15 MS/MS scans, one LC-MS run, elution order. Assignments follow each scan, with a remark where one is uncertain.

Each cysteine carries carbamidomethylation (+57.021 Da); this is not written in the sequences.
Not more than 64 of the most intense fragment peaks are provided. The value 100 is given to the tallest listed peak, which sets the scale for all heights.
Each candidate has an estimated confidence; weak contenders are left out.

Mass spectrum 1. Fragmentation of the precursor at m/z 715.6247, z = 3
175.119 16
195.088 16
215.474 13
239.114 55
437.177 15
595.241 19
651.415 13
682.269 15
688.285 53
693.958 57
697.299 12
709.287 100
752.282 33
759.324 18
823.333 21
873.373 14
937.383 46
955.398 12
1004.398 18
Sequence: HTENEKTDDHNAAEDM(ox)DR with an M+1 precursor (confidence 80%); or HTEN(deam)EKTDDHNAAEDM(ox)DR (confidence 10%)
Ions assigned, taking the likeliest candidate: y1+ (175.119), b2+ (239.114), y3+ (437.177), y10++ (595.241), b12-NH3++ (688.285), precursor-CH4SO+++ (693.958), precursor-H2O+++ (709.287), y6+ (752.282), y7-CH4SO+ (759.324), y7+ (823.333), y8-CH4SO+ (873.373), y8+ (937.383), b8+ (955.398)

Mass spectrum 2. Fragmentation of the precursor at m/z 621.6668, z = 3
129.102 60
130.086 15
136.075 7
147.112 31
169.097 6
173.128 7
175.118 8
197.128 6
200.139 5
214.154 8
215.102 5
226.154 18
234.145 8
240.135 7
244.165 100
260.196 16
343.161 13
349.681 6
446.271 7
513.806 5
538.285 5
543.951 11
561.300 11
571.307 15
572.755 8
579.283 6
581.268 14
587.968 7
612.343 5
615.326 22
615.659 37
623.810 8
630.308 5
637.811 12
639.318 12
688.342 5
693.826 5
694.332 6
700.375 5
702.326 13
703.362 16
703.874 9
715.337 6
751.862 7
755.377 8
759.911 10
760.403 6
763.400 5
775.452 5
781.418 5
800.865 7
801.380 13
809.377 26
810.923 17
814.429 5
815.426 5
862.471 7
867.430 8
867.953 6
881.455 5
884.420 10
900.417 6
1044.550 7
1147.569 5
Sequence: Q(deam)LVARPDVVEGHDVTAR (confidence 60%); or QLVARPDVVEGHDVTAR with an M+1 precursor (confidence 30%)
Ions assigned, taking the likeliest candidate: y1+ (175.118), y6++ (349.681), y4+ (446.271), y5+ (561.300), precursor-H2O+++ (615.659), y7+ (755.377), b7-H2O+ (763.400), b7+ (781.418), y15++ (810.923), b8-H2O+ (862.471), y8+ (884.420)

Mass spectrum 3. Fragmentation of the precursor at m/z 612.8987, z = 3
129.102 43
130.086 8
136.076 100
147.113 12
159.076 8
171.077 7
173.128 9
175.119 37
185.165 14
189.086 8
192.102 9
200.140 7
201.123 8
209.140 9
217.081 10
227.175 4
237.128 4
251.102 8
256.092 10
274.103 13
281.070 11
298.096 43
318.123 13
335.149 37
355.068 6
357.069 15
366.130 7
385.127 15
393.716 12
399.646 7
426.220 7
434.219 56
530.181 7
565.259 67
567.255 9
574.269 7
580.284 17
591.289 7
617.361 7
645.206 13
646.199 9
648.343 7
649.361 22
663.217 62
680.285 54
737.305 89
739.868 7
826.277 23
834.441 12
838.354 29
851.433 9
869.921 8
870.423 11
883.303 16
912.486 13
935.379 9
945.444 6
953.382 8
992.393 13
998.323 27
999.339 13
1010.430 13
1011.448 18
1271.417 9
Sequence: CHSYDYGDTGDMVCR with an M+1 precursor (confidence 99%)
Ions assigned: immonium Y (136.076), internal TG (159.076), y1+ (175.119), internal DT-CO (189.086), internal DT (217.081), internal SY (251.102), internal GDT-H2O (256.092), internal GDT (274.103), b2+ (298.096), y2-NH3+ (318.123), y2+ (335.149), internal SYD (366.130), b3+ (385.127), y3+ (434.219), b4-H2O+ (530.181), y4+ (565.259), b5-H2O+ (645.206), b5+ (663.217), y5+ (680.285), y6+ (737.305), b6+ (826.277), y7+ (838.354), b7+ (883.303), y8-H2O+ (935.379), y8+ (953.382), y9-H2O+ (992.393), b8+ (998.323), b11+ (1271.417)

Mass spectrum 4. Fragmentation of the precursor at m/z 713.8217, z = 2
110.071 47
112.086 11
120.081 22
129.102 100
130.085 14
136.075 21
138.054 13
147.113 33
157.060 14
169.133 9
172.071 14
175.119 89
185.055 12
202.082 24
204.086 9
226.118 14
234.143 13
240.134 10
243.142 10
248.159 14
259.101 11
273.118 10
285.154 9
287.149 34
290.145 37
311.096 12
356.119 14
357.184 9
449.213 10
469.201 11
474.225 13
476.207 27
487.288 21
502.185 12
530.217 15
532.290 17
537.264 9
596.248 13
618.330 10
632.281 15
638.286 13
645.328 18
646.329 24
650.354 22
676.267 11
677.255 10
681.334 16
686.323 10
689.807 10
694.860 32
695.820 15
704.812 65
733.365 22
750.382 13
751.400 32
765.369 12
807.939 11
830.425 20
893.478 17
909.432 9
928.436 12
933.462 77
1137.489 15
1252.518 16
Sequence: FRVENSW(diox)GEDR (confidence 90%)
Ions assigned: immonium R-NH3 (112.086), immonium F (120.081), y1+ (175.119), y2-NH3+ (273.118), b2-NH3+ (287.149), y2+ (290.145), y4+ (476.207), b4+ (532.290), a5+ (618.330), b5+ (646.329), y5-H2O+ (676.267), y5-NH3+ (677.255), precursor-H2O++ (704.812), b6+ (733.365), b9+ (1137.489), b10+ (1252.518)

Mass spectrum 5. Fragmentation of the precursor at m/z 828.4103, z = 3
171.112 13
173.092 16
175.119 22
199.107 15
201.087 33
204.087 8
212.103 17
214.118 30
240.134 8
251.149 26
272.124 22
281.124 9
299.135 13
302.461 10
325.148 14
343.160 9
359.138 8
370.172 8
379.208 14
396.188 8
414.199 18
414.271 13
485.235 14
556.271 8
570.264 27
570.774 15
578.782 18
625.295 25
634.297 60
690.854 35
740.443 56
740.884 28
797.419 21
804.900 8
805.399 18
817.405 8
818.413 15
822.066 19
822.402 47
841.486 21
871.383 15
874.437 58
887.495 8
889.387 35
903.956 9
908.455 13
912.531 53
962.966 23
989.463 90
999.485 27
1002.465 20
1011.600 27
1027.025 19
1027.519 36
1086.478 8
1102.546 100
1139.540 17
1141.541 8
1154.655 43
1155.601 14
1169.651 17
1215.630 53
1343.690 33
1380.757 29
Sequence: EATQKSEDIHQILDGSEQNAIR with an M+1 precursor (confidence 99%)
Ions assigned: a2+ (173.092), y1+ (175.119), b2+ (201.087), internal IH (251.149), internal IHQ (379.208), b10++ (570.264), b11-H2O++ (625.295), b11++ (634.297), y13++ (740.884), y14++ (797.419), b14++ (804.900), b14++ M+1 (805.399), precursor-H2O+++ (822.066), precursor-NH3+++ (822.402), b8-H2O+ (871.383), y8+ (874.437), b8+ (889.387), y17++ (962.966), y9+ (989.463), b9+ (1002.465), y18++ (1027.025), y18++ M+1 (1027.519), y10+ (1102.546), b10+ (1139.540), y11+ (1215.630), y12+ (1343.690)

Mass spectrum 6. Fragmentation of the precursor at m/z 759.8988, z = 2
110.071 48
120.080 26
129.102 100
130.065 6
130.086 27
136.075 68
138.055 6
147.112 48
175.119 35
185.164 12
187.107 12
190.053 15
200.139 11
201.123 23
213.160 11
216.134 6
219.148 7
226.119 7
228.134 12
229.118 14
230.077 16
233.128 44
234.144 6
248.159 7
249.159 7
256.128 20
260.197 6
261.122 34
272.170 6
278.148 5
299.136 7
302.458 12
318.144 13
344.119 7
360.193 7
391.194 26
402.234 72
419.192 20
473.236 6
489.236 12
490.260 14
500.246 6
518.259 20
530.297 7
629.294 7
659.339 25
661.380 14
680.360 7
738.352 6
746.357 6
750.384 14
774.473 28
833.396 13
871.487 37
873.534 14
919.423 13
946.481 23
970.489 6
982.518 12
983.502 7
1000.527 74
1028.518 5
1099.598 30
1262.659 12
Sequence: TGPYVEIVEQPASK with an M+1 precursor (confidence 99%)
Ions assigned: y1-H2O+ (129.102), y1-NH3+ (130.086), immonium Y (136.075), y1+ (147.112), internal IV-CO (185.164), internal VE-CO (201.123), internal IV (213.160), y2-H2O+ (216.134), internal QP (226.119), a3+ (228.134), internal VE (229.118), internal PY-CO (233.128), y2+ (234.144), b3+ (256.128), internal PY (261.122), internal GPY (318.144), internal PYV (360.193), a4+ (391.194), y4+ (402.234), b4+ (419.192), internal PYVE (489.236), b5-H2O+ (500.246), b5+ (518.259), y5+ (530.297), b6-H2O+ (629.294), y6+ (659.339), y12++ (680.360), precursor-H2O++ (750.384), y8+ (871.487), b9-H2O+ (970.489), y9-H2O+ (982.518), y9-NH3+ (983.502), y9+ (1000.527), y10+ (1099.598), y11+ (1262.659)

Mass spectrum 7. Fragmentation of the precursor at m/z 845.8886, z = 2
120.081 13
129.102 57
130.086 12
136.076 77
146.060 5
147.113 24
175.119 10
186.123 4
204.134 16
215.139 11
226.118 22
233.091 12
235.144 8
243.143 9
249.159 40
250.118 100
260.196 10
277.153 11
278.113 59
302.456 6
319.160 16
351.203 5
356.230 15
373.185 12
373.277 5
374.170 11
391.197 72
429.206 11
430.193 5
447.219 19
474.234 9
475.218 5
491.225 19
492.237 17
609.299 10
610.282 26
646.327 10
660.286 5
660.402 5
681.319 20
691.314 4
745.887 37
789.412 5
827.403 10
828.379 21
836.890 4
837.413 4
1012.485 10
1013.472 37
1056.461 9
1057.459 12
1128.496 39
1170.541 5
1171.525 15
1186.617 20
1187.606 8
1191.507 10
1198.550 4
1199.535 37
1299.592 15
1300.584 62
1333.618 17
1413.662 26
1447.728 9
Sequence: NYLTADGQFAYQN(deam)GK (confidence 99%)
Ions assigned: immonium F (120.081), y1-H2O+ (129.102), y1-NH3+ (130.086), immonium Y (136.076), y1+ (147.113), y2-H2O+ (186.123), y2+ (204.134), internal LT (215.139), internal YL-CO (249.159), a2+ (250.118), internal YL (277.153), b2+ (278.113), y3+ (319.160), b3-H2O+ (373.185), b3-NH3+ (374.170), b3+ (391.197), y4-H2O+ (429.206), y4-NH3+ (430.193), y4+ (447.219), b4-H2O+ (474.234), b4-NH3+ (475.218), y5+ (610.282), y6+ (681.319), y7+ (828.379), precursor-H2O++ (836.890), y9+ (1013.472), y10+ (1128.496), y11+ (1199.535), y12+ (1300.584), y13+ (1413.662)

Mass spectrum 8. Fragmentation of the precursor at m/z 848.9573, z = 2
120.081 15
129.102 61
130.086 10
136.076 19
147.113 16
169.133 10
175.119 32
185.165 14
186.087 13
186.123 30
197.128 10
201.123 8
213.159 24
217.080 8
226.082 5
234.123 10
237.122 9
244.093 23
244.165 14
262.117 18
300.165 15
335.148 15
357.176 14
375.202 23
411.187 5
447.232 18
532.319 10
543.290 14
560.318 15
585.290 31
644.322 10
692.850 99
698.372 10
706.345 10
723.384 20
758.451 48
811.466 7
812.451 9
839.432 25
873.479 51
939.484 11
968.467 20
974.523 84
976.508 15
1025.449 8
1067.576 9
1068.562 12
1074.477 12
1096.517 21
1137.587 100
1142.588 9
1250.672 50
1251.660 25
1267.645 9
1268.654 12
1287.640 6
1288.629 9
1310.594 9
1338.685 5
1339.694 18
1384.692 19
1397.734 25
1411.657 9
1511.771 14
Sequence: GKNFLYTN(deam)GNSVIIR (confidence 99%)
Ions assigned: immonium F (120.081), immonium Y (136.076), y1+ (175.119), internal VI-CO (185.165), b2+ (186.123), internal VI (213.159), internal TN(deam) (217.080), internal NF-CO (234.123), internal NF (262.117), b3+ (300.165), internal NFL (375.202), b4+ (447.232), a5+ (532.319), b5-NH3+ (543.290), b5+ (560.318), b6+ (723.384), y7+ (758.451), y8+ (873.479), y9+ (974.523), y10+ (1137.587), y11+ (1250.672), y12+ (1397.734), y13+ (1511.771)

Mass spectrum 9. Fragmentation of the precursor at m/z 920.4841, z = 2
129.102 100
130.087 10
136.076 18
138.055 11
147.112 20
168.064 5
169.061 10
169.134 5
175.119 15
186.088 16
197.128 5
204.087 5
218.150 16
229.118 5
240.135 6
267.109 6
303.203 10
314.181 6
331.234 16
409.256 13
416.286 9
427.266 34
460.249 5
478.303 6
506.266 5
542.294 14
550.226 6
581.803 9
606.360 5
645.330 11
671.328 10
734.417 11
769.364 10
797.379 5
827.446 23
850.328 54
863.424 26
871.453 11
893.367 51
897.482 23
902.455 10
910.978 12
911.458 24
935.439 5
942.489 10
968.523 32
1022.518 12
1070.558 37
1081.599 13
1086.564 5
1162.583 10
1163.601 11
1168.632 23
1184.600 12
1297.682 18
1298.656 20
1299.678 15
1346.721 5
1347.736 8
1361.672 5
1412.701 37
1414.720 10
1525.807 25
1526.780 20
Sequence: GQKLDESLAYQQFLAK with an M+1 precursor (confidence 99%)
Ions assigned: y1-H2O+ (129.102), y1-NH3+ (130.087), immonium Y (136.076), y1+ (147.112), b2-NH3+ (169.061), b2+ (186.088), y2+ (218.150), internal LD (229.118), b3+ (314.181), y3+ (331.234), b4-H2O+ (409.256), b4+ (427.266), y4+ (478.303), b5+ (542.294), y5+ (606.360), b6+ (671.328), y6+ (734.417), y14++ (827.446), b8+ (871.453), y7+ (897.482), precursor-H2O++ (910.978), precursor-NH3++ (911.458), b9+ (942.489), y8+ (968.523), y9+ (1081.599), y10+ (1168.632), y11+ (1297.682), b12+ (1361.672), y12+ (1412.701), y13+ (1525.807)

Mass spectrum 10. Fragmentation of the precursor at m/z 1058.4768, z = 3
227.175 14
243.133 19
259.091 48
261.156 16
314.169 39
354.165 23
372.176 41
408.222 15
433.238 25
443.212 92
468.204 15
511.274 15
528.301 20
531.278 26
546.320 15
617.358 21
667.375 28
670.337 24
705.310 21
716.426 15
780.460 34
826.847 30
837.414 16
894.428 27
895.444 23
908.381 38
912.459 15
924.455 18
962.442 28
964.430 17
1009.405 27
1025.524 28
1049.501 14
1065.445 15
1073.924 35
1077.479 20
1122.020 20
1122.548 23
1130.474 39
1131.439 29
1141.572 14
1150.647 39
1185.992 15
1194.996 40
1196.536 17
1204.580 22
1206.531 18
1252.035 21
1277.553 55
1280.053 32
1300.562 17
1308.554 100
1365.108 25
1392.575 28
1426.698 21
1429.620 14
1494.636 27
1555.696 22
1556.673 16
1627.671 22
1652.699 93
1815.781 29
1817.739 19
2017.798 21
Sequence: AIEELGGLELESDYPYDAEDEKCHFNK with an M+2 precursor (confidence 99%)
Ions assigned: internal IE (243.133), internal EE (259.091), y2+ (261.156), b3+ (314.169), internal IEE-H2O (354.165), internal IEE (372.176), y3+ (408.222), b4+ (443.212), b7+ (670.337), y5+ (705.310), y13++ (826.847), y14++ (908.381), b9+ (912.459), y7+ (962.442), y16++ (1009.405), y17++ (1073.924), y8+ (1077.479), y18++ (1130.474), y19-H2O++ (1185.992), y19++ (1194.996), y9+ (1206.531), y10+ (1277.553), y21++ (1280.053), y22++ (1308.554), y23++ (1365.108), y11+ (1392.575), y24++ (1429.620), y13+ (1652.699), y14+ (1815.781), y16+ (2017.798)

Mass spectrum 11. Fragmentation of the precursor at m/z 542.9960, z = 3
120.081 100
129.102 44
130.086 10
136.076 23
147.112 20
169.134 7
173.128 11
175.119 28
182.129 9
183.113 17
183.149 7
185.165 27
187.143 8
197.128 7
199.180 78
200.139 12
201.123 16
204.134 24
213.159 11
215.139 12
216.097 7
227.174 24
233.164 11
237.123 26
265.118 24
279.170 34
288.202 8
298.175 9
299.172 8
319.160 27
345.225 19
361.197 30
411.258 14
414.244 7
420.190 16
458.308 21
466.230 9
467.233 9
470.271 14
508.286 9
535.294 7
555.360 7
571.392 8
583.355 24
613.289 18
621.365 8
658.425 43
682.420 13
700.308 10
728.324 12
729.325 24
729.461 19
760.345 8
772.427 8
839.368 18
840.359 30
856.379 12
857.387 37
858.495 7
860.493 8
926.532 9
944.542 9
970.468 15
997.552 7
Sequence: GGKGGIIVNTASILGLR with an M+1 precursor (confidence 99%)
Ions assigned: y1+ (175.119), y2+ (288.202), y3+ (345.225), y4+ (458.308), b6+ (470.271), a7+ (555.360), y5+ (571.392), b7+ (583.355), y6+ (658.425), b8+ (682.420), y7+ (729.461), y9-H2O+ (926.532), y9+ (944.542)

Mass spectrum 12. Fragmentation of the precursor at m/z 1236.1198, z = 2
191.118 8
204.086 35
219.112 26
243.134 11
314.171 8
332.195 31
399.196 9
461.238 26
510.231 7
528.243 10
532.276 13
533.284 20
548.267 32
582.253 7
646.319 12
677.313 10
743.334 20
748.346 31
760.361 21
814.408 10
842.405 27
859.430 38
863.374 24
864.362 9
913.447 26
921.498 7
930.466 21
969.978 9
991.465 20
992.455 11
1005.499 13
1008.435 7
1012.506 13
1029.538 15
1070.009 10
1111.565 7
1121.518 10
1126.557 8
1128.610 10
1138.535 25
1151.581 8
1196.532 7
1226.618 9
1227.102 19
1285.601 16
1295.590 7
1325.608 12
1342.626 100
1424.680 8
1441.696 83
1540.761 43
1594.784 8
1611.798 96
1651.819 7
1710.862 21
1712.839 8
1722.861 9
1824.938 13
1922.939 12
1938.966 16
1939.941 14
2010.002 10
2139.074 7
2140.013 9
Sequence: AFIEANNVAVVGFFKDAESENAK with an M+1 precursor (confidence 99%)
Ions assigned: a2+ (191.118), b2+ (219.112), internal IE (243.134), internal IEA (314.171), b3+ (332.195), internal ANNV (399.196), b4+ (461.238), b5+ (532.276), b5+ M+1 (533.284), y5+ (548.267), b6+ (646.319), y6+ (677.313), b7-NH3+ (743.334), y7+ (748.346), b7+ (760.361), b8-NH3+ (842.405), b8+ (859.430), y8+ (863.374), b9-NH3+ (913.447), b9+ (930.466), y18++ (969.978), y9+ (991.465), b19++ (1005.499), b10-NH3+ (1012.506), b10+ (1029.538), b20++ (1070.009), b11-NH3+ (1111.565), y10-NH3+ (1121.518), y21++ (1126.557), b11+ (1128.610), y10+ (1138.535), precursor-H2O++ (1226.618), precursor-NH3++ (1227.102), y11+ (1285.601), y12-NH3+ (1325.608), y12+ (1342.626), y13-NH3+ (1424.680), y13+ (1441.696), y14+ (1540.761), y15-NH3+ (1594.784), y15+ (1611.798), y16+ (1710.862), y18+ (1938.966), b19+ (2010.002)

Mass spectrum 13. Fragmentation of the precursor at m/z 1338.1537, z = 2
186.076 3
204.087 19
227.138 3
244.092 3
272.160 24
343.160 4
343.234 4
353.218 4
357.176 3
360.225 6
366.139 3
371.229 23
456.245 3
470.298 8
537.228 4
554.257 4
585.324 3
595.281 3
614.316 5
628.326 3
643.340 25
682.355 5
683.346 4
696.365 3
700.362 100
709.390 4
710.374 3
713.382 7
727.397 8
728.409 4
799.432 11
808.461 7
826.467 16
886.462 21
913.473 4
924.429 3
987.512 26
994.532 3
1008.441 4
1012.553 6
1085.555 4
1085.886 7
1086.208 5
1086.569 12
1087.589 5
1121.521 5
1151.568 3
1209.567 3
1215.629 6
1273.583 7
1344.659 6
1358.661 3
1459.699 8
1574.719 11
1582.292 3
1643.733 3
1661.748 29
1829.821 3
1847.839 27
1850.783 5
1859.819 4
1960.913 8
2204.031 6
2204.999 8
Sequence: TAVVVDQLWSDDEEVTSVGPGENVK with an M+2 precursor (confidence 99%)
Ions assigned: internal DQ (244.092), b3+ (272.160), internal VDQ (343.160), a4+ (343.234), b4-H2O+ (353.218), internal DQL (357.176), y3+ (360.225), b4+ (371.229), internal VDQL (456.245), b5+ (470.298), b6+ (585.324), y6+ (643.340), y7-H2O+ (682.355), b7-NH3+ (696.365), y7+ (700.362), b7+ (713.382), y8+ (799.432), b8-H2O+ (808.461), b8+ (826.467), y9+ (886.462), y10+ (987.512), b9-H2O+ (994.532), b9+ (1012.553), y11+ (1086.569), y12+ (1215.629), y13+ (1344.659), y14+ (1459.699), y15+ (1574.719), y16-H2O+ (1643.733), y16+ (1661.748), y17-H2O+ (1829.821), y17+ (1847.839), y18+ (1960.913)

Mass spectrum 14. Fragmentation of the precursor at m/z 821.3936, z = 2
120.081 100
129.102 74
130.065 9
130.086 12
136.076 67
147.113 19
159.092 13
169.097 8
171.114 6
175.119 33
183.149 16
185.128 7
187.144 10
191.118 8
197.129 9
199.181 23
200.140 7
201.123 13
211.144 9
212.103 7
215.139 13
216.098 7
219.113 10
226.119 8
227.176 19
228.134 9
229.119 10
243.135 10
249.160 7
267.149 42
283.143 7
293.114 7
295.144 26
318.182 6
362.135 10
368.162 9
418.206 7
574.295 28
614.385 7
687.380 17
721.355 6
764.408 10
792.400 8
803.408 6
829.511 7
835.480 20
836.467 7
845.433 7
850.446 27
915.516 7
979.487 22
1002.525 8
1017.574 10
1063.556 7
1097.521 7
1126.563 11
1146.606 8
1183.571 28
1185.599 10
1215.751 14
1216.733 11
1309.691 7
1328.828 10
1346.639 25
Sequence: FFYGFEYLGVQDR with an M+1 precursor (confidence 99%)
Ions assigned: immonium F (120.081), immonium Y (136.076), internal LG (171.114), y1+ (175.119), internal VQ-CO (200.140), internal VQ (228.134), a2+ (267.149), internal EY (293.114), b2+ (295.144), internal FYG (368.162), y3+ (418.206), y5+ (574.295), y6+ (687.380), y7+ (850.446), y8+ (979.487), y9+ (1126.563), y10+ (1183.571), y11+ (1346.639)

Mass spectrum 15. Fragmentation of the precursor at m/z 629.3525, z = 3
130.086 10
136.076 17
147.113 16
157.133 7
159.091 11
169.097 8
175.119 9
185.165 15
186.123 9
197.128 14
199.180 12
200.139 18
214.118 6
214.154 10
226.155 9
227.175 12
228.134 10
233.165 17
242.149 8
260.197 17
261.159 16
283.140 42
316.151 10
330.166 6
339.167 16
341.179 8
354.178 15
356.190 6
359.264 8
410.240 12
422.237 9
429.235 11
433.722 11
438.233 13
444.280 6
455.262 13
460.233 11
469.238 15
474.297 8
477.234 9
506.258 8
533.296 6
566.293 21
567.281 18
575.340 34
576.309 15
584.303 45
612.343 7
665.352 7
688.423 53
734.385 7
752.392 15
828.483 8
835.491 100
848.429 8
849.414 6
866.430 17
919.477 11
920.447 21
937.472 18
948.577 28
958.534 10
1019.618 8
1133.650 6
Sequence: QINVEPANALFLTDVIK with an M+1 precursor (confidence 99%)
Ions assigned: y1-NH3+ (130.086), y1+ (147.113), internal PA (169.097), internal NV-CO (186.123), internal IN-CO (200.139), internal NV (214.118), a2+ (214.154), internal IN (228.134), internal LF-CO (233.165), b2+ (242.149), y2+ (260.197), internal LF (261.159), internal PAN (283.140), internal TDV (316.151), internal LTD (330.166), b3-NH3+ (339.167), internal PANA (354.178), b3+ (356.190), y3+ (359.264), internal LTDV (429.235), b4-NH3+ (438.233), b4+ (455.262), y4+ (474.297), internal FLTD (477.234), b5-H2O+ (566.293), b5-NH3+ (567.281), y5+ (575.340), b5+ (584.303), y6+ (688.423), b7-H2O+ (734.385), b7+ (752.392), y7+ (835.491), b8-H2O+ (848.429), b8-NH3+ (849.414), b8+ (866.430), b9-NH3+ (920.447), b9+ (937.472), y8+ (948.577), y9+ (1019.618), y10+ (1133.650)

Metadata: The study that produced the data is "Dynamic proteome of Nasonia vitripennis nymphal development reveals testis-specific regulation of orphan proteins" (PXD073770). organism=Nasonia vitripennis. Proteins were subjected to digestion with trypsin. The measurements were made on Q Exactive HF.